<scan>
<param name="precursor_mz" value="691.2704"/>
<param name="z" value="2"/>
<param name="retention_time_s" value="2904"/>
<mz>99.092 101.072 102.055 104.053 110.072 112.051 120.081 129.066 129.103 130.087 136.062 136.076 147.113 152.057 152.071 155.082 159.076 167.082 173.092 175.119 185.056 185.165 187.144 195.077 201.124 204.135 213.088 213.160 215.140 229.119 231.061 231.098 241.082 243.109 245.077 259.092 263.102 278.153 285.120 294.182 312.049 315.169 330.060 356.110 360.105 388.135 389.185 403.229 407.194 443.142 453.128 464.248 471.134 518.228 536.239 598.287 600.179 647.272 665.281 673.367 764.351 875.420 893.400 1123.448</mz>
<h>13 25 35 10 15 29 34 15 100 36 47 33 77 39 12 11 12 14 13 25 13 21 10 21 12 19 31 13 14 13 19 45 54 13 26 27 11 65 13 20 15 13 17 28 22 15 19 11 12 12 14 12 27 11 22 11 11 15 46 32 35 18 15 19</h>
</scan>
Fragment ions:
- y1+ +K, 147.11
- y2+ +M, 278.15
- y3+ +E, 407.19
- y4+ +E, 536.24
- y5+ +E, 665.28
- y6+ +V, 764.35
- y7+ +E, 893.40
- y9+ +DD, 1123.45
- b2+ +EE, 259.09
- y1-H2O+, 129.10
- y1-NH3+, 130.09
- y3-H2O+, 389.19
- y4-H2O+, 518.23
- y5-H2O+, 647.27
- b2-H2O+, 241.08
- b3-H2O+, 356.11
- b4-H2O+, 471.13
- b5-H2O+, 600.18
- a1+, 102.06
- a2+, 231.10
- internal EV-CO, 201.12
- internal EV, 229.12
- internal DD, 231.06
- internal ED, 245.08
- internal EDD, 360.11
- internal EEE, 388.14
- immonium M, 104.05
Putative IDs:
#1 EEDDEVEEEMK - 99%
Monoisotopic mass: 1380.5239 Da; Matched intensity: 54%; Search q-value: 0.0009; Protein's organism: Caenorhabditis elegans; Precursor neutral mass: 1380.526 Da

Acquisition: Organisms in this study: Caenorhabditis elegans and Homo sapiens. The sample was digested using trypsin. Acquisition details: instrument Q Exactive HF, fragmentation HCD.